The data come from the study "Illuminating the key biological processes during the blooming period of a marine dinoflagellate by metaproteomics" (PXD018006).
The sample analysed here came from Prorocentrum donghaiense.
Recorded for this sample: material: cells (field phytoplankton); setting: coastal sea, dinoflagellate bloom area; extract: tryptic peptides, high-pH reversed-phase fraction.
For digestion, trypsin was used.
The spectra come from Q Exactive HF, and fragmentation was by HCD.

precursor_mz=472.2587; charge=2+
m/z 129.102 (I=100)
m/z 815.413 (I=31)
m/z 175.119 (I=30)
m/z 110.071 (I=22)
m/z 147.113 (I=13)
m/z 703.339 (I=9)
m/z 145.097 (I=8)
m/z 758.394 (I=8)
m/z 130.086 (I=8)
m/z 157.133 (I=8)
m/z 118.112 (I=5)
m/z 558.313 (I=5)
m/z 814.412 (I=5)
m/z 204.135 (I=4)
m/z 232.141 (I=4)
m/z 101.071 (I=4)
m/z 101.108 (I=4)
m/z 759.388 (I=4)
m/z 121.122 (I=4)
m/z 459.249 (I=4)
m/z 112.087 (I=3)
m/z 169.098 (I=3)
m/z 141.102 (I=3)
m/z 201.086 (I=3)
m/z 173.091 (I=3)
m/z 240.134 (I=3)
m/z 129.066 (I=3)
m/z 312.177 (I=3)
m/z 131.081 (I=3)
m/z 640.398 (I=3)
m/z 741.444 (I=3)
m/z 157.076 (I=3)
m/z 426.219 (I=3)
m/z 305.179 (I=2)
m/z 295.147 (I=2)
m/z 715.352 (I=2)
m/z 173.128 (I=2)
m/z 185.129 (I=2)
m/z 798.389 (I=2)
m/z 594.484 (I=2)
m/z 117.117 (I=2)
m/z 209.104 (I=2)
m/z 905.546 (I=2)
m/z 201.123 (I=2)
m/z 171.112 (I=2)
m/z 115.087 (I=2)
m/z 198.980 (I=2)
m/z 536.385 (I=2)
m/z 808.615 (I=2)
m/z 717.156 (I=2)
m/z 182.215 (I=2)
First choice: KGAEVFHR
Confidence: 0.99
Modified residues: none
Molecular formula: C42H66N14O11
Calculated mass: 942.5035 Da
Share of listed intensity explained: 34%
Residues the ladder does not order: A3-E4
Fragment annotation: 175.12 [y1+ +R], 312.18 [y2+ +H], 459.25 [y3+ +F], 558.31 [y4+ +V], 758.39 [y6+ +AE], 815.41 [y7+ +G], 295.15 [y2-NH3+], 798.39 [y7-NH3+], 169.10 [b2-NH3+], 240.13 [b3-NH3+], 101.11 [a1+], 110.07 [immonium H], 112.09 [immonium R-NH3]